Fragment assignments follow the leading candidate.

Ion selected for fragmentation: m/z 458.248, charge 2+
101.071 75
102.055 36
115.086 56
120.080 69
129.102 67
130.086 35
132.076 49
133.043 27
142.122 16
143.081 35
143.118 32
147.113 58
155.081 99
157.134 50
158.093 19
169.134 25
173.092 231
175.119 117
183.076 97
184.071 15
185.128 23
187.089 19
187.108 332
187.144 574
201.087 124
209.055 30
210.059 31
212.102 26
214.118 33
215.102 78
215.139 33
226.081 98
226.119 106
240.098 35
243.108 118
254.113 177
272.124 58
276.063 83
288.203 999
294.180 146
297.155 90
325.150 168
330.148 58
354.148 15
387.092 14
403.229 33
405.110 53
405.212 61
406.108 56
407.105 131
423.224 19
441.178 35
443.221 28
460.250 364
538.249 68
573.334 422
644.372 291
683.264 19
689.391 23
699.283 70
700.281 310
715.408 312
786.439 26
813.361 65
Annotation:
288.203	y2
573.334	y5
460.250	y4
715.408	y7
644.372	y6
173.092	a2
254.113	b3-H2O
325.150	b4-H2O
201.087	b2
175.119	y1
183.076	b2-H2O
272.124	b3
115.086	internal AA-CO
157.134	internal AL-CO
102.055	a1
143.081	internal AA
214.118	internal AAA
403.229	y3
443.221	y4-NH3
786.439	y8
185.128	internal AL
158.093	y1-NH3
Putative peptide: EAAALGDIR
Certainty: 99%
Alternative assignments: none
Mods: none
Formula: C38H66N12O14
Explained intensity: 52%
Neutral mass: 914.481 Da

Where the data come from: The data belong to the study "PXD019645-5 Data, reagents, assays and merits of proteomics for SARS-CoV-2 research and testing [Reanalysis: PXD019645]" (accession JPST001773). The digest was prepared with trypsin. The experiment used Orbitrap Fusion Lumos as its mass spectrometer.